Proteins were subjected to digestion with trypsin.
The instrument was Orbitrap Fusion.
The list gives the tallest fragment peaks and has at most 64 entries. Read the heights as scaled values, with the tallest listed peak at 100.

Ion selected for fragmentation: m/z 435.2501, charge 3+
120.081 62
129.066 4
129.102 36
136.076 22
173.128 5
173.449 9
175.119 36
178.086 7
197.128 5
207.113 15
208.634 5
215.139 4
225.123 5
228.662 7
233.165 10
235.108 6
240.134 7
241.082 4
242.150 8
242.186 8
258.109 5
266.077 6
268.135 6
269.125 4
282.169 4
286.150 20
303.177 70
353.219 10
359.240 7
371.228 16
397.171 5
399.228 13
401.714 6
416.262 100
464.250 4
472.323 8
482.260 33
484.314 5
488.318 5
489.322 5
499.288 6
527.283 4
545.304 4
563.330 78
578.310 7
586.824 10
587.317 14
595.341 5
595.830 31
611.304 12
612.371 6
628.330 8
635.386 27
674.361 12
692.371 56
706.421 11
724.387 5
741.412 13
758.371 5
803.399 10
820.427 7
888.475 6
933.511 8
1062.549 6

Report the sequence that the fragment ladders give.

With a charge of 3+, the precursor at m/z 435.2501 amounts to 1302.728 Da as a neutral molecule.

In the y series, reading runs from the C-terminus and begins at water plus a proton (19.018):
y1 175.119: +156.101 = R
y2 303.177: +128.058 = Q
y3 416.262: +113.085 = L/I
y4 563.330: +147.068 = F
y5 692.371: +129.041 = E
y6 820.427: +128.056 = Q
y7 933.511: +113.084 = L/I
y8 1062.549: +129.038 = E
Remaining mass between the last y ion and MH+: 241.19 = a gap, perhaps K + L/I

b series, reading in from the N-terminus, initial value a proton (1.007):
b2 242.186: +241.179 = a gap, perhaps K + L/I
b3 371.228: +129.042 = E
b4 484.314: +113.086 = L/I
b5 612.371: +128.057 = Q
b6 741.412: +129.041 = E
b7 888.475: +147.063 = F
From the last b ion to the whole peptide (MH+ - H2O): 397.25 = residues not identified by this step

What the steps support is [gap 241.179]ELQEFLQR; they leave the rest open. Leu and Ile weigh the same, so both are written L.

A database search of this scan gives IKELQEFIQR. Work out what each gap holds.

The gap of 241.179 is IK, calculated 241.179.
The whole peptide comes to 1302.730 Da, against 1302.728 measured.

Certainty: 0.99
Annotated peaks: 120.081 F immonium, 175.119 y1+, 208.634 y3++, 242.150 int. LQ, 242.186 b2+, 258.109 int. QE, 282.169 y4++, 286.150 y2-NH3+, 303.177 y2+, 353.219 b3-H2O+, 371.228 b3+, 401.714 y6-H2O++, 416.262 y3+, 484.314 b4+, 499.288 int. KELQ, 563.330 y4+, 586.824 y9-H2O++, 587.317 y9-NH3++, 595.341 b5-NH3+, 595.830 y9++, 612.371 b5+, 674.361 y5-H2O+, 692.371 y5+, 724.387 b6-NH3+, 741.412 b6+, 803.399 y6-NH3+, 820.427 y6+, 888.475 b7+, 933.511 y7+, 1062.549 y8+